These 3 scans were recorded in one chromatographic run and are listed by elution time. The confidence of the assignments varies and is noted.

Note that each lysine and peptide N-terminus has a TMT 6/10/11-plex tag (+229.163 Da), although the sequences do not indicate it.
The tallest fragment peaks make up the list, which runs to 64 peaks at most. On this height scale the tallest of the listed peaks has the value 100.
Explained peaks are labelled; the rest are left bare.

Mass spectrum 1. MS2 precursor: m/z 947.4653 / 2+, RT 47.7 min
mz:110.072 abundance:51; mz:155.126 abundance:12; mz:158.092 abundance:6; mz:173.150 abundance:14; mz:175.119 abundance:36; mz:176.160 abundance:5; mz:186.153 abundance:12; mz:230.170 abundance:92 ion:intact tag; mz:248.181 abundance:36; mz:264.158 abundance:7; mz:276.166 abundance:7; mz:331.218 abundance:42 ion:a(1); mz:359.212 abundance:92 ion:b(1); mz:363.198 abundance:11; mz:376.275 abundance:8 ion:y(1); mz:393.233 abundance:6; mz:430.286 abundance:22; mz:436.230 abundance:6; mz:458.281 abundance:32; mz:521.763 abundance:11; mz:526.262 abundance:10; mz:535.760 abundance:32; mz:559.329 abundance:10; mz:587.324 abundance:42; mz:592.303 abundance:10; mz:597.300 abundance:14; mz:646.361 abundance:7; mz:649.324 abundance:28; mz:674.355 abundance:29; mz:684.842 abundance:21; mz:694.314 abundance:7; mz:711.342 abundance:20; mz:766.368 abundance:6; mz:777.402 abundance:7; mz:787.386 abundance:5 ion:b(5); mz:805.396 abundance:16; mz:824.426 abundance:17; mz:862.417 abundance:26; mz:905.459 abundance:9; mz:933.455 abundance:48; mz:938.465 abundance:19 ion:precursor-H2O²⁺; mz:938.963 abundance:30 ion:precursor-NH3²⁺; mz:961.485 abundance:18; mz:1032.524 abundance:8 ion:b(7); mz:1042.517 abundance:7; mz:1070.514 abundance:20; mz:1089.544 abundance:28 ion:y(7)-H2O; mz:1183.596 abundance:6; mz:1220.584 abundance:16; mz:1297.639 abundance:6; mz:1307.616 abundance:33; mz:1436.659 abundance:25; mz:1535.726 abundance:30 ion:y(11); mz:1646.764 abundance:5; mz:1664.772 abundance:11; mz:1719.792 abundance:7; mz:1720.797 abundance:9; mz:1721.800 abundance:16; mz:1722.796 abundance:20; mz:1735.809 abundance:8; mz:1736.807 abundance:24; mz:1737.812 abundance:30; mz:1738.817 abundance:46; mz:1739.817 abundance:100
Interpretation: EAELDMNEELDK [0.35] / TNMWTPVANM[Oxidation]NGRR isolated at M+1 [0.10] / something unlisted [0.55]

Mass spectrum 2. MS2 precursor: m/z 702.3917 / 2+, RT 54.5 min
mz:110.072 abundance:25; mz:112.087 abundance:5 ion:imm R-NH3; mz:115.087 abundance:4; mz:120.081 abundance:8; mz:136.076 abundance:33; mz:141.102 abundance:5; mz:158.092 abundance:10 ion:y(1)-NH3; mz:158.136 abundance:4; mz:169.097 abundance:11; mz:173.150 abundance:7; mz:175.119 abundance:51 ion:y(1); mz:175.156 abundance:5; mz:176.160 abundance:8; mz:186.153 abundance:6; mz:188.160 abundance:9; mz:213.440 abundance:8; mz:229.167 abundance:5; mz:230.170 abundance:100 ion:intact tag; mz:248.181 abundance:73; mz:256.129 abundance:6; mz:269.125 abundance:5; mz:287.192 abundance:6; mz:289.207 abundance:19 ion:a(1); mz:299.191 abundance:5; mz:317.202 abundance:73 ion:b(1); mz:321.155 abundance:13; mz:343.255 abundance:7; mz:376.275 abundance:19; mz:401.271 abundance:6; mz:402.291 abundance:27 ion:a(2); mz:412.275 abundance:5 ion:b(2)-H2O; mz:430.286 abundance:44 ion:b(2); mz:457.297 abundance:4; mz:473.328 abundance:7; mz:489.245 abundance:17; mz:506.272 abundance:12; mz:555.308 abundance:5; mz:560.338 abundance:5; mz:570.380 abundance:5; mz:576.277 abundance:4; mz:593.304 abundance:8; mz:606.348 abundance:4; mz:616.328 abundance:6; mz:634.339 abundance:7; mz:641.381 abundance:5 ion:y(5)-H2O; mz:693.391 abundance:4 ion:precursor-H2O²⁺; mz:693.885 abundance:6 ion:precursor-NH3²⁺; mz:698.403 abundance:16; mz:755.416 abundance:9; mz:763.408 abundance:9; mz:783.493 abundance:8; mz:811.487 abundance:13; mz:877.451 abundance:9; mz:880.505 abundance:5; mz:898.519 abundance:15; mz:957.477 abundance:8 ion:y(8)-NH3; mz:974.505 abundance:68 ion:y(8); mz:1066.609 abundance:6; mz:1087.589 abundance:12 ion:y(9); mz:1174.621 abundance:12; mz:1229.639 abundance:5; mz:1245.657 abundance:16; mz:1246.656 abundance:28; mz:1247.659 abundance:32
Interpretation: SLEGELQRSR [0.75] / something unlisted [0.25]

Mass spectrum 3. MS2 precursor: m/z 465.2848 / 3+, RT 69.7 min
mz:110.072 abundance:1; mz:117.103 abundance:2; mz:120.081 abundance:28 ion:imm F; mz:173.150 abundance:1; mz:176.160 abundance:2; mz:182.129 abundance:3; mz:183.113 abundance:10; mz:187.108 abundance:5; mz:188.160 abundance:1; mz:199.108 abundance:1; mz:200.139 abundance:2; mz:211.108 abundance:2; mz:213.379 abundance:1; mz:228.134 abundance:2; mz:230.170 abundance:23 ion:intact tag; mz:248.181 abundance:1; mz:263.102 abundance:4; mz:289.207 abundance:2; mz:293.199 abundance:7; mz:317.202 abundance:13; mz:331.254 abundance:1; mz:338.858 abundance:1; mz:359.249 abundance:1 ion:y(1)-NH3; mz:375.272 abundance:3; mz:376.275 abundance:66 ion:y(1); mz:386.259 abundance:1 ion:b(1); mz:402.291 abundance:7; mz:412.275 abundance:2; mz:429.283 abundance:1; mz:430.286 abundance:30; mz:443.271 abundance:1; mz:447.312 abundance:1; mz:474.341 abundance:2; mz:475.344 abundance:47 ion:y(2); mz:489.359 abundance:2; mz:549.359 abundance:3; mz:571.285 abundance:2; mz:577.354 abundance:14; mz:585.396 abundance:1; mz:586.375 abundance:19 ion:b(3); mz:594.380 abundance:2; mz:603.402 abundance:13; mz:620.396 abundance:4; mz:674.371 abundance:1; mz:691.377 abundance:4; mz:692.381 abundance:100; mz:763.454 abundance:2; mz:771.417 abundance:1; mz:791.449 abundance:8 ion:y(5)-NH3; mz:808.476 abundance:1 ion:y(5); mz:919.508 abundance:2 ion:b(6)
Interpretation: RTVEGFVK [0.60] / something unlisted [0.40]

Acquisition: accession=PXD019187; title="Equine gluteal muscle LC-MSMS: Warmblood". Source organism: Equus caballus. Recorded for this sample: strain: Warmblood; material: gluteus medius muscle; mixed groups: myofibrillar myopathy and control horses in one TMT10 set; extract: RIPA buffer protein extract, tryptic peptides. Enzyme: trypsin. MS instrument: Q Exactive HF.